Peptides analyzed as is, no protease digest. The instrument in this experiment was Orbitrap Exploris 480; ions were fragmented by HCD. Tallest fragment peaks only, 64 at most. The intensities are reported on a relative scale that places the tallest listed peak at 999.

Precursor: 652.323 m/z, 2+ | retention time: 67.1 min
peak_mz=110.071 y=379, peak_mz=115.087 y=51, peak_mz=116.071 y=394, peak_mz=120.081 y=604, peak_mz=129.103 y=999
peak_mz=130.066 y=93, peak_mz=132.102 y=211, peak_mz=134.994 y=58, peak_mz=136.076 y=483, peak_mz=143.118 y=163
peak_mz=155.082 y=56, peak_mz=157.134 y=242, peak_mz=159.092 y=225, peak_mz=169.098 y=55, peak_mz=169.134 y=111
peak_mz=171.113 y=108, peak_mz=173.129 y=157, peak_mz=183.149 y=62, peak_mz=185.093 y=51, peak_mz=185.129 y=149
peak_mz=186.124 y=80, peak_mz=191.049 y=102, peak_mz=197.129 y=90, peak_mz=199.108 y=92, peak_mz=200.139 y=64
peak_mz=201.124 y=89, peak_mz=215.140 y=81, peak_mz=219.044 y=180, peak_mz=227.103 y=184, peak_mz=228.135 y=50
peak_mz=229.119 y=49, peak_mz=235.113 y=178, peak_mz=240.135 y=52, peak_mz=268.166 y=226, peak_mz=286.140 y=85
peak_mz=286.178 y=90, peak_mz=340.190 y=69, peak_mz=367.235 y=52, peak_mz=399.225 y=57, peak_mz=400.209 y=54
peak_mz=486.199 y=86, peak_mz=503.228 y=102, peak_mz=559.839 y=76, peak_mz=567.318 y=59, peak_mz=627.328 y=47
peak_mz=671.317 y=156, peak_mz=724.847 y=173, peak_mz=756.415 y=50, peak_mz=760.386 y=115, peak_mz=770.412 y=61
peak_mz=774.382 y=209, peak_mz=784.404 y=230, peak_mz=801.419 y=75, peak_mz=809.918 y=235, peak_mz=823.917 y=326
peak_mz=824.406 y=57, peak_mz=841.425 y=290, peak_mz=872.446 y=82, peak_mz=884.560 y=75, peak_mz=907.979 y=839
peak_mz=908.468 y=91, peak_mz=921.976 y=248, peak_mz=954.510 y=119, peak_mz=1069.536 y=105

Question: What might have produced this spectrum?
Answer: KEMNPALGIDCL, 0.99

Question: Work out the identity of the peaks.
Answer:
ion	m/z
y1	132.102
y2	235.113
b2-H2O	240.135
b4-NH3	486.199
b4	503.228
b6	671.317
b7	784.404
y8	801.419
b8-NH3	824.406
b8	841.425
b9	954.510
b10	1069.536

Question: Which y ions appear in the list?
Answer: y1, y2 and y8.

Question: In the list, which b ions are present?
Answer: b4, b6, b7, b8, b9 and b10.

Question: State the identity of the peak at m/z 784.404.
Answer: That peak, m/z 784.404, is b7: the first 7 residues (KEMNPAL), charge 1+.

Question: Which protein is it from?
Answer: T-complex protein 1 subunit epsilon (CCT5, P48643, Homo sapiens), residues 483 to 494.